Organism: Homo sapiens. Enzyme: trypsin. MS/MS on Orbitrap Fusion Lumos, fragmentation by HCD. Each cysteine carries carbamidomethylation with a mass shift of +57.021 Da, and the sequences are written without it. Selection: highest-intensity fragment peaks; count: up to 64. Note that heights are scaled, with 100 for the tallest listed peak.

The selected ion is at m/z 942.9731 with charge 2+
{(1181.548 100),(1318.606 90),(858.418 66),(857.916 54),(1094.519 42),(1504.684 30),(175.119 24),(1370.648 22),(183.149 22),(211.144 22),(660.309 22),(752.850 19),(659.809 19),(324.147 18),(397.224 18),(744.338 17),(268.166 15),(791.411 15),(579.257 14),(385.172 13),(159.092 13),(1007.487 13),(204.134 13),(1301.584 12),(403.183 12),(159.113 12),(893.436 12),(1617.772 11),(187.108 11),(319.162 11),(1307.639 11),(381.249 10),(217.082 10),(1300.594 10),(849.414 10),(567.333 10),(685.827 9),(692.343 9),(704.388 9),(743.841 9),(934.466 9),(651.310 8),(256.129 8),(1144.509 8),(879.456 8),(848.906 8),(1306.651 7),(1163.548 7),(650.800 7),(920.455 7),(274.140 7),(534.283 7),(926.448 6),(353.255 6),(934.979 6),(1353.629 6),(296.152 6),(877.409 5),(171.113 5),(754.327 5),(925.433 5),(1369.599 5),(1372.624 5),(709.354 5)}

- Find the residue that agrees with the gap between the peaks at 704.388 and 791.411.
  The observed gap, 87.023, agrees with the residue mass of serine (S), 87.032.

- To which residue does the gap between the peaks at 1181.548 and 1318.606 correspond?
  Here the gap is 137.058, a match for histidine (H) with its residue mass of 137.059.

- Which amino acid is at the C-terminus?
  The residue is arginine (R).

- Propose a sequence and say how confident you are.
  VAPLWHSSSEVISMADR [0.90]

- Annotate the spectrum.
  175.119 y1, 579.257 y5, 692.343 y6, 920.455 y8, 1007.487 y9, 1181.548 y11, 1318.606 y12, 659.809 y12²⁺, 1504.684 y13, 752.850 y13²⁺, 1617.772 y14, 857.916 y15²⁺, 893.436 y16²⁺, 171.113 b2, 268.166 b3, 381.249 b4, 567.333 b5, 704.388 b6, 791.411 b7, 1094.519 b10, 1163.548 y11-H2O, 1300.594 y12-H2O, 1301.584 y12-NH3, 650.800 y12-H2O²⁺, 743.841 y13-H2O²⁺, 744.338 y13-NH3²⁺, 848.906 y15-H2O²⁺, 849.414 y15-NH3²⁺, 353.255 a4, 934.466 p-NH3²⁺, 183.149 int. PL-CO, 211.144 int. PL, 217.082 int. SE, 296.152 int. WH-CO, 324.147 int. WH, 397.224 int. PLW, 403.183 int. SSEV, 534.283 int. PLWH, 159.092 imm. W, 660.309 y12²⁺ 13C, 858.418 y15²⁺ 13C